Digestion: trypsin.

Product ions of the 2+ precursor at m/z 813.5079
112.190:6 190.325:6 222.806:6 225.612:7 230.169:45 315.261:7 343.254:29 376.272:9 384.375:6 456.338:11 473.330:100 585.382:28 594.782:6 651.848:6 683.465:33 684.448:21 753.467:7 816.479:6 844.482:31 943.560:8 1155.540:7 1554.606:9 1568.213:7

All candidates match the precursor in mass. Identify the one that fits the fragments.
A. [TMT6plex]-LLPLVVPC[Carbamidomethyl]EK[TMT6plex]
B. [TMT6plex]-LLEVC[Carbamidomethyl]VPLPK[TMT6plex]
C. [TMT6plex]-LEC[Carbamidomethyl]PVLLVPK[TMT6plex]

Candidate B, [TMT6plex]-LLEVC[Carbamidomethyl]VPLPK[TMT6plex]. b and y ions matched to peaks: 3 for A, 9 for B and 3 for C.

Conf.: very high
Peak annotations: 230.169 is tag ion, 315.261 is a_1, 343.254 is b_1, 376.272 is y_1, 456.338 is b_2, 473.330 is y_2, 585.382 is b_3, 683.465 is y_4, 684.448 is b_4, 844.482 is b_5, 943.560 is b_6